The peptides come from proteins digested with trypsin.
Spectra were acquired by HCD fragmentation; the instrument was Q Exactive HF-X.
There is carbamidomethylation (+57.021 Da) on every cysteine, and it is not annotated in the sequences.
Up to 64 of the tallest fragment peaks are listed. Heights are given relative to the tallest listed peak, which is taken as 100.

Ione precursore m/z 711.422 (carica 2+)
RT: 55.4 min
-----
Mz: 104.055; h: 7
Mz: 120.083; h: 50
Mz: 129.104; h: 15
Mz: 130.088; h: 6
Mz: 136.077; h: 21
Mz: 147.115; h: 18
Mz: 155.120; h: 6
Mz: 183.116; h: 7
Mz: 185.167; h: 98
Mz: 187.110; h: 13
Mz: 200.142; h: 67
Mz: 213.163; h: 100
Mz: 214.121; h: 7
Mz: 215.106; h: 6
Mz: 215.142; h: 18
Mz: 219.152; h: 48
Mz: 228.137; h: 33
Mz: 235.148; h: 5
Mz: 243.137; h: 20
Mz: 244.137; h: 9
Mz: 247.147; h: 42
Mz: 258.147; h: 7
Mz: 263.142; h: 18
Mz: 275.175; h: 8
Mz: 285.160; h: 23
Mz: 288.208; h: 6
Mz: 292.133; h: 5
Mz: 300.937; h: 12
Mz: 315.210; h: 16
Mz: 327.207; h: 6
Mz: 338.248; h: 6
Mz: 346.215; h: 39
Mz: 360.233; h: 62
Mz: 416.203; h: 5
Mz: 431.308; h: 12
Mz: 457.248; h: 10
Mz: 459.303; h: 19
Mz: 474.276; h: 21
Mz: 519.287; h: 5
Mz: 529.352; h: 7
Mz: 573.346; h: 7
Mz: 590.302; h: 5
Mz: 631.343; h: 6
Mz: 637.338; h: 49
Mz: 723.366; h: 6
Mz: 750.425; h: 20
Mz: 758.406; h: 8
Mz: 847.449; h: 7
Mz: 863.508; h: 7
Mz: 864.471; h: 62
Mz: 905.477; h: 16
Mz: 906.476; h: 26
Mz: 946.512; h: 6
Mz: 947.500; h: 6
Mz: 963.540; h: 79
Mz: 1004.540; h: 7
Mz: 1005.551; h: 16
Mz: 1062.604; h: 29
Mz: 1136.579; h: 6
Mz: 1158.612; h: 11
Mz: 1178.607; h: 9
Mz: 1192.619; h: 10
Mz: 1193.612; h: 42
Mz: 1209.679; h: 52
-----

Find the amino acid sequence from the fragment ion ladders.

Precursor record: m/z 711.422 | charge 2+ | neutral mass 1420.829 Da.

y series, C-terminal residue first, counted from water plus a proton (19.018):
y1 147.115: +128.097 = K
y2 275.175: +128.060 = Q
y3 346.215: +71.040 = A
y4 474.276: +128.061 = Q
y5 637.338: +163.062 = Y
y6 750.425: +113.087 = L/I
y7 864.471: +114.046 = N
y8 963.540: +99.069 = V
y9 1062.604: +99.064 = V
y10 1209.679: +147.075 = F
Gap from the last y ion to MH+: 212.16 = a gap, perhaps L/I + V

Beginning at a proton (1.007), read the b ions from the N-terminus:
b2 213.163: +212.156 = a gap, perhaps L/I + V
b3 360.233: +147.070 = F
b4 459.303: +99.070 = V

Partial sequence: <gap 212.156>FVVNLYQAQK. I and L are not distinguished.

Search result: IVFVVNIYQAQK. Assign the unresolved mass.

Gap 212.156 -> IV (212.152)
Its calculated mass is 1420.808 Da, and the precursor gives 1420.829.

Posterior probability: 0.99
Peak assignments: y1 +K at 147.115, y2 +Q at 275.175, y3 +A at 346.215, y4 +Q at 474.276, y5 +Y at 637.338, y6 +I at 750.425, y7 +N at 864.471, y8 +V at 963.540, y9 +V at 1062.604, y10 +F at 1209.679, b2 +IV at 213.163, b3 +F at 360.233, b4 +V at 459.303, y1-18 at 129.104, y1-17 at 130.088, y2-17 at 258.147, y4-17 at 457.248, y7-17 at 847.449, y8-17 at 946.512, a2 at 185.167, a4 at 431.308, internal NI-28 at 200.142, internal VN at 214.121, internal VF-28 at 219.152, internal NI at 228.137, internal VF at 247.147, internal YQ at 292.133, internal VNI at 327.207, imm(F) at 120.083, imm(Y) at 136.077